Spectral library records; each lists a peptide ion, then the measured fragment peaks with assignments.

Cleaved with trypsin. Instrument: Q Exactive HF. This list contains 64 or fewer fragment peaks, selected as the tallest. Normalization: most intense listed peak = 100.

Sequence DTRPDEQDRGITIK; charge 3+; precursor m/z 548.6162
m=120.081;h=58.5
m=129.103;h=100.0 [y1-H2O]
m=130.050;h=6.0
m=130.087;h=77.4 [y1-NH3]
m=136.076;h=58.7
m=141.066;h=7.0
m=141.103;h=6.2
m=147.113;h=57.4 [y1]
m=148.060;h=8.4
m=156.077;h=6.1
m=167.081;h=10.6
m=175.120;h=14.2
m=185.091;h=9.2
m=186.090;h=6.9
m=187.146;h=8.1
m=189.087;h=11.3 [a2]
m=190.069;h=6.0
m=195.076;h=8.4
m=213.088;h=8.6
m=217.082;h=10.2 [b2]
m=227.104;h=7.0
m=230.114;h=9.3
m=240.100;h=7.4
m=240.133;h=10.0
m=241.130;h=12.9
m=244.168;h=6.4
m=249.123;h=15.5
m=260.197;h=9.4 [y2]
m=279.097;h=9.3
m=302.800;h=12.4
m=373.182;h=11.3 [b3]
m=402.245;h=16.2
m=440.274;h=16.0
m=470.236;h=18.8 [b4]
m=517.274;h=7.6
m=518.188;h=9.5
m=539.346;h=26.6
m=570.790;h=9.0
m=585.269;h=20.1
m=586.263;h=9.1
m=599.301;h=6.2
m=613.299;h=9.0
m=614.326;h=24.7
m=621.320;h=8.7
m=628.303;h=9.7
m=635.312;h=12.7
m=642.302;h=7.7 [b11^2]
m=646.221;h=7.3
m=652.432;h=11.7
m=671.330;h=9.4
m=683.818;h=11.7 [b12-H2O^2]
m=692.822;h=7.8 [b12^2]
m=693.336;h=7.8
m=711.374;h=28.1
m=713.858;h=6.4
m=735.374;h=6.5
m=739.458;h=9.1
m=782.404;h=6.4
m=842.359;h=9.8 [b7]
m=853.454;h=14.9
m=885.467;h=8.1
m=957.372;h=7.4
m=1154.478;h=6.6
m=1529.683;h=6.4
Certainty: 0.99

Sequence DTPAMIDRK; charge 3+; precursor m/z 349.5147
m=120.081;h=29.2
m=126.055;h=31.9
m=127.086;h=12.2
m=129.066;h=12.4
m=129.102;h=80.1 [y1-H2O]
m=130.050;h=5.8
m=130.065;h=7.0
m=130.086;h=22.0 [y1-NH3]
m=136.075;h=20.7
m=141.102;h=31.9
m=143.118;h=11.6
m=144.065;h=69.4
m=144.080;h=100.0
m=147.113;h=23.9 [y1]
m=156.077;h=14.5
m=158.092;h=8.0
m=159.091;h=9.4
m=167.081;h=12.0
m=169.076;h=5.7
m=169.097;h=25.6
m=170.060;h=7.9
m=171.076;h=7.5
m=171.092;h=8.2
m=175.090;h=11.7
m=175.118;h=39.7
m=181.097;h=7.8
m=182.060;h=11.6
m=189.087;h=37.1 [a2]
m=197.128;h=7.3
m=209.091;h=5.9
m=216.063;h=7.6
m=217.082;h=6.1 [b2]
m=217.135;h=7.0
m=221.091;h=5.9
m=226.155;h=19.8
m=240.133;h=8.6
m=244.165;h=70.7
m=269.163;h=7.6
m=279.168;h=6.5
m=286.186;h=9.4 [y2-NH3]
m=287.150;h=10.9
m=290.146;h=7.1
m=296.124;h=9.3 [b3-H2O]
m=303.214;h=20.3 [y2]
m=332.197;h=5.7
m=345.225;h=11.9
m=355.200;h=7.9
m=401.215;h=6.0 [y3-NH3]
m=403.230;h=12.0
m=411.187;h=6.1
m=418.244;h=13.7 [y3]
m=430.222;h=9.4
m=442.237;h=10.2
m=447.247;h=13.6
m=459.255;h=11.4
m=475.241;h=28.3
m=485.283;h=5.7
m=514.292;h=5.9
m=531.325;h=20.5 [y4]
m=534.270;h=19.6
m=539.282;h=20.6
m=605.306;h=20.7
m=662.363;h=24.5 [y5]
m=733.401;h=36.3 [y6]
Certainty: 0.99

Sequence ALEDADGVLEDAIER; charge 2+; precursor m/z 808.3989
m=120.081;h=47.8
m=126.796;h=26.6
m=129.103;h=62.3
m=157.133;h=100.0 [a2]
m=175.118;h=31.9 [y1]
m=185.112;h=20.3
m=185.129;h=72.8 [b2]
m=218.904;h=30.2
m=227.266;h=21.3
m=266.420;h=20.9
m=270.373;h=23.0
m=271.541;h=26.7
m=465.987;h=21.5
m=488.281;h=46.6 [y4]
m=503.089;h=23.3
m=536.023;h=25.3
m=732.354;h=33.6 [y6]
m=845.438;h=51.0 [y7]
m=1001.509;h=63.3 [y9]
m=1043.456;h=25.9
m=1116.532;h=37.9 [y10]
Certainty: 0.90